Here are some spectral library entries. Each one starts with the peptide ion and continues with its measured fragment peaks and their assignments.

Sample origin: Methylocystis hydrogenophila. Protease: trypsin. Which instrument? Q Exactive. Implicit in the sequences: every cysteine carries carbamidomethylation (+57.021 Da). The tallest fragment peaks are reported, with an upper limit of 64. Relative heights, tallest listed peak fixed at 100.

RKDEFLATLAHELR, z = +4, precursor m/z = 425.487
#1 (120.081, 81) = Imm-F
#2 (129.102, 6)
#3 (136.076, 10)
#4 (145.098, 10) = AT-CO internal
#5 (147.113, 6)
#6 (155.081, 10) = AT-H2O internal
#7 (157.133, 21) = LA-CO internal
#8 (173.092, 11) = AT internal
#9 (175.119, 26) = y1
#10 (184.624, 6)
#11 (185.128, 16) = LA internal
#12 (186.091, 6)
#13 (187.144, 21) = TL-CO internal
#14 (197.129, 6) = TL-H2O internal
#15 (200.619, 9) = b3++
#16 (215.139, 11) = TL internal
#17 (233.167, 11) = FL-CO internal
#18 (242.137, 6)
#19 (251.143, 8)
#20 (251.642, 9)
#21 (256.135, 6) = b4-H2O++
#22 (261.159, 6) = FL internal
#23 (268.165, 23) = LAT-H2O internal
#24 (277.656, 47) = y4++
#25 (285.203, 6) = b2
#26 (286.175, 13) = LAT internal
#27 (288.203, 41) = y2
#28 (299.173, 8)
#29 (307.685, 6)
#30 (313.174, 34) = y5++
#31 (315.670, 17)
#32 (316.164, 9)
#33 (324.677, 100)
#34 (329.669, 7) = b5-H2O++
#35 (338.674, 14) = b5++
#36 (358.708, 6)
#37 (369.716, 39) = y6++
#38 (372.211, 11)
#39 (381.218, 73)
#40 (395.215, 6) = b6++
#41 (400.230, 27) = b3
#42 (411.234, 9) = y7-H2O++
#43 (416.737, 8)
#44 (417.245, 41) = y3
#45 (420.239, 39) = y7++
#46 (446.754, 13) = y8-H2O++
#47 (455.759, 57) = y8++
#48 (472.252, 15) = y12+++
#49 (501.279, 9) = a4
#50 (503.295, 6) = y9-H2O++
#51 (512.303, 17) = y9++
#52 (529.274, 36) = b4
#53 (545.332, 6)
#54 (554.305, 70) = y4
#55 (625.342, 83) = y5
#56 (634.368, 6)
#57 (642.356, 7)
#58 (648.346, 15) = a5
#59 (665.384, 13)
#60 (676.342, 30) = b5
#61 (738.427, 34) = y6
#62 (789.425, 7) = b6
#63 (839.470, 22) = y7
#64 (910.514, 16) = y8
How sure: confident, 99%

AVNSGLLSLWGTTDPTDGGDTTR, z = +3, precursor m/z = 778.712
#1 (171.113, 13) = b2
#2 (175.119, 6) = y1
#3 (185.092, 5)
#4 (199.108, 4) = PT internal
#5 (202.082, 6) = NS internal
#6 (204.134, 4)
#7 (242.114, 5)
#8 (259.104, 5) = NSG internal
#9 (285.155, 5) = b3
#10 (316.168, 4)
#11 (353.218, 5)
#12 (371.230, 4) = SGLL internal
#13 (372.188, 8) = b4
#14 (377.215, 12) = y3
#15 (414.271, 9)
#16 (427.263, 5)
#17 (440.252, 4)
#18 (443.225, 4)
#19 (451.204, 4) = y9-H2O++
#20 (460.209, 33) = y9++
#21 (485.271, 4)
#22 (514.302, 4) = a6
#23 (517.723, 5) = y10++
#24 (525.270, 5) = b6-NH3
#25 (539.286, 4)
#26 (542.295, 7) = b6
#27 (543.220, 5)
#28 (549.262, 5) = y5
#29 (554.294, 4)
#30 (561.230, 6)
#31 (606.285, 33) = y6
#32 (611.309, 4)
#33 (638.364, 4)
#34 (655.379, 5) = b7
#35 (665.995, 5)
#36 (685.427, 4)
#37 (689.989, 4)
#38 (721.310, 21) = y7
#39 (724.404, 6) = b8-H2O
#40 (731.316, 5) = y14-H2O++
#41 (737.466, 14)
#42 (740.309, 4)
#43 (822.356, 19) = y8
#44 (831.368, 6) = y16-H2O++
#45 (837.345, 5)
#46 (837.513, 4)
#47 (853.523, 4)
#48 (887.909, 5) = y17-H2O++
#49 (901.402, 11) = y9-H2O
#50 (919.412, 100) = y9
#51 (923.539, 6)
#52 (952.424, 4)
#53 (982.009, 8)
#54 (986.942, 6)
#55 (995.580, 4)
#56 (1034.440, 22) = y10
#57 (1109.607, 8)
#58 (1131.502, 4)
#59 (1135.485, 12) = y11
#60 (1236.538, 5) = y12
#61 (1275.546, 7) = y13-H2O
#62 (1293.556, 13) = y13
#63 (1461.633, 4) = y14-H2O
#64 (1479.626, 3) = y14
How sure: confident, 99%

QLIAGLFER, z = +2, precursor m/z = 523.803
#1 (83.061, 2)
#2 (84.045, 5) = Imm-E-H2O
#3 (86.097, 100) = Imm-L/I
#4 (98.985, 2)
#5 (101.072, 5) = a1
#6 (110.072, 3)
#7 (120.081, 8) = Imm-F
#8 (127.016, 3)
#9 (129.066, 4) = AG internal
#10 (129.102, 2)
#11 (136.076, 13)
#12 (141.066, 3)
#13 (155.047, 4)
#14 (157.133, 4) = IA-CO internal
#15 (158.093, 2) = y1-NH3
#16 (169.133, 2)
#17 (175.119, 19) = y1
#18 (183.078, 9)
#19 (185.128, 3) = IA internal
#20 (196.144, 29)
#21 (196.162, 1)
#22 (197.129, 20)
#23 (199.181, 27) = LI-CO internal
#24 (201.124, 3)
#25 (214.155, 35) = a2
#26 (224.139, 30) = b2-H2O
#27 (225.123, 5) = b2-NH3
#28 (227.175, 11) = LI internal
#29 (242.150, 19) = b2
#30 (246.156, 6)
#31 (249.158, 1)
#32 (250.119, 3)
#33 (304.163, 2) = y2
#34 (310.212, 8)
#35 (334.177, 2)
#36 (337.224, 7) = b3-H2O
#37 (338.207, 14) = b3-NH3
#38 (355.234, 6) = b3
#39 (375.200, 2)
#40 (408.261, 3) = b4-H2O
#41 (409.247, 2) = b4-NH3
#42 (434.203, 3) = y3-NH3
#43 (451.229, 12) = y3
#44 (466.264, 2) = b5-NH3
#45 (488.280, 5)
#46 (514.799, 39) = precursor-H2O++
#47 (564.312, 8) = y4
#48 (601.369, 3)
#49 (621.335, 43) = y5
#50 (658.388, 16)
#51 (675.348, 1) = y6-NH3
#52 (692.372, 75) = y6
#53 (768.438, 2)
#54 (805.456, 59) = y7
#55 (821.451, 38)
#56 (863.499, 7)
#57 (918.549, 4) = y8
#58 (934.538, 3)
How sure: confident, 99%

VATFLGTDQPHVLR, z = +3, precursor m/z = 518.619
#1 (110.072, 7) = Imm-H
#2 (120.081, 58) = Imm-F
#3 (129.102, 6)
#4 (133.061, 20)
#5 (136.076, 7)
#6 (141.066, 6) = GT-H2O internal
#7 (143.118, 45) = a2
#8 (147.113, 7)
#9 (157.133, 13)
#10 (159.077, 30) = GT internal
#11 (171.113, 50) = b2
#12 (173.092, 10) = AT internal
#13 (175.119, 24) = y1
#14 (185.128, 8)
#15 (187.072, 12)
#16 (203.118, 6)
#17 (219.149, 8)
#18 (221.128, 71) = TF-CO internal
#19 (231.113, 9) = TF-H2O internal
#20 (233.165, 24) = FL-CO internal
#21 (244.092, 8) = DQ internal
#22 (249.123, 32) = TF internal
#23 (254.150, 20) = b3-H2O
#24 (256.093, 7)
#25 (261.159, 10) = FL internal
#26 (272.160, 21) = b3
#27 (288.203, 19) = y2
#28 (291.130, 7)
#29 (299.061, 32)
#30 (302.098, 6)
#31 (302.150, 17) = ATF-H2O internal
#32 (311.195, 12) = y5++
#33 (320.161, 6) = ATF internal
#34 (366.219, 11)
#35 (366.712, 23) = y6-NH3++
#36 (373.222, 10)
#37 (387.272, 12) = y3
#38 (401.218, 9) = b4-H2O
#39 (415.036, 8)
#40 (432.737, 8) = y7++
#41 (454.260, 7)
#42 (479.593, 10)
#43 (483.262, 15) = y8++
#44 (494.249, 6)
#45 (502.767, 18) = y9-H2O++
#46 (511.772, 65) = y9++
#47 (524.330, 14) = y4
#48 (559.310, 13) = y10-H2O++
#49 (568.315, 47) = y10++
#50 (588.372, 5)
#51 (621.383, 100) = y5
#52 (635.352, 7)
#53 (641.847, 10) = y11++
#54 (697.368, 7)
#55 (732.418, 9) = y6-NH3
#56 (735.448, 9)
#57 (749.443, 26) = y6
#58 (789.448, 6)
#59 (850.465, 18)
#60 (851.479, 5)
#61 (864.470, 19) = y7
#62 (965.518, 9) = y8
#63 (1022.537, 57) = y9
#64 (1135.619, 16) = y10
How sure: confident, 99%

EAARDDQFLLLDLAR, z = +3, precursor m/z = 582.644
#1 (121.085, 6)
#2 (129.102, 3)
#3 (136.076, 7)
#4 (155.082, 3)
#5 (157.134, 4) = LA-CO internal
#6 (158.092, 3) = y1-NH3
#7 (173.092, 5) = a2
#8 (175.089, 4)
#9 (175.119, 19) = y1
#10 (185.129, 2) = LA internal
#11 (199.180, 12) = LL-CO internal
#12 (201.124, 3) = LD-CO internal
#13 (203.085, 3)
#14 (226.119, 2)
#15 (227.175, 7) = LL internal
#16 (229.117, 3) = LD internal
#17 (229.131, 3) = y2-NH3
#18 (233.165, 5) = FL-CO internal
#19 (243.134, 3)
#20 (244.093, 2) = DQ internal
#21 (246.155, 5) = y2
#22 (261.160, 3) = FL internal
#23 (274.121, 4)
#24 (320.638, 3) = b6-H2O++
#25 (342.204, 7) = y6-NH3++
#26 (357.176, 3)
#27 (359.240, 42) = y3
#28 (369.225, 7)
#29 (384.668, 4) = b7-H2O++
#30 (393.672, 6) = b7++
#31 (410.213, 5) = b4-H2O
#32 (435.691, 3)
#33 (444.696, 4)
#34 (453.209, 11)
#35 (458.199, 4) = b8-H2O++
#36 (467.207, 7) = b8++
#37 (474.267, 56) = y4
#38 (504.317, 4)
#39 (509.751, 4)
#40 (525.240, 3) = b5-H2O
#41 (587.352, 89) = y5
#42 (640.268, 11) = b6-H2O
#43 (657.298, 11)
#44 (658.281, 16) = b6
#45 (700.435, 100) = y6
#46 (760.390, 3)
#47 (768.325, 22) = b7-H2O
#48 (773.420, 3) = y13++
#49 (777.429, 3)
#50 (786.337, 51) = b7
#51 (804.364, 3)
#52 (813.519, 31) = y7
#53 (823.396, 2)
#54 (887.402, 4)
#55 (905.411, 17) = a8
#56 (915.392, 16) = b8-H2O
#57 (933.405, 59) = b8
#58 (960.585, 6) = y8
#59 (961.574, 6)
#60 (1000.484, 3)
#61 (1018.498, 9) = a9
#62 (1028.476, 8) = b9-H2O
#63 (1046.489, 30) = b9
#64 (1159.568, 7) = b10
How sure: confident, 99%